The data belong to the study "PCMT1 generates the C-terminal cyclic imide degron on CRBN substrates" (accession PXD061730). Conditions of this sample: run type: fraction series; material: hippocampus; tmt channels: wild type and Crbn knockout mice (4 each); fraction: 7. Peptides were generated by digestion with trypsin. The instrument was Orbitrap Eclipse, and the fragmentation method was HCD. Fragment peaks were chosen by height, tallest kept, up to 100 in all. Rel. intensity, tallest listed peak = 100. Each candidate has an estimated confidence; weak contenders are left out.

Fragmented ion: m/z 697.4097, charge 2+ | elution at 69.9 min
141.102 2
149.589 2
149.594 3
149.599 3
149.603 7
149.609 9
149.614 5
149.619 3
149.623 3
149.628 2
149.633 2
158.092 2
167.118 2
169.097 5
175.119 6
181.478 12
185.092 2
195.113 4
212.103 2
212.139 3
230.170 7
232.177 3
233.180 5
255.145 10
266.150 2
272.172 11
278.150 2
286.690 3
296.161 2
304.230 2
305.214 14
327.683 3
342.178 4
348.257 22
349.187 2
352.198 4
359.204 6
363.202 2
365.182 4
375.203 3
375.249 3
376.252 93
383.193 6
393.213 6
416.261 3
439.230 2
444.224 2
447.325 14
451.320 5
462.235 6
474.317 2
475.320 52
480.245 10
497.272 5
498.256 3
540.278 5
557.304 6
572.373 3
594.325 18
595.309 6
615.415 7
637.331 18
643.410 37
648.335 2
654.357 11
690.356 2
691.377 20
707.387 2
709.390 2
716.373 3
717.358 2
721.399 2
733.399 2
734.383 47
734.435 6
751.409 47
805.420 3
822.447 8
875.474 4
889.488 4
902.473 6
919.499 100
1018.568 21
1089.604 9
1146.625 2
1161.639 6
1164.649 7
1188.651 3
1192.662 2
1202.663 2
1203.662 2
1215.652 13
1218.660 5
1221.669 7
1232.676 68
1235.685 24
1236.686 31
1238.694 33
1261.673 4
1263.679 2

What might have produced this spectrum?
[TMTpro]-AVPAPPPTSPR
Est. probability: 99%
Not ruled out: none

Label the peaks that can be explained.
int PA-CO 141.102, y1-NH3 158.092, int PP-CO 167.118, int PA 169.097, y1 175.119, int SP 185.092, int PP 195.113, y2-NH3 255.145, int PAP 266.150, y2 272.172, int PPT-H2O 278.150, int PPT 296.161, intact tag 305.214, y6++ 327.683, y3-NH3 342.178, a1 348.257, y3 359.204, int PAPP 363.202, b1 376.252, int PPTS 383.193, int PPPT 393.213, a2 447.325, b2 475.320, int PPPTS 480.245, y5-NH3 540.278, y5 557.304, b3 572.373, a4 615.415, y6-NH3 637.331, b4 643.410, y6 654.357, y7-H2O 733.399, y7-NH3 734.383, y7 751.409, y8-NH3 805.420, y8 822.447, y9-NH3 902.473, y9 919.499, y10 1018.568

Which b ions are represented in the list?
b1, b2, b3 and b4.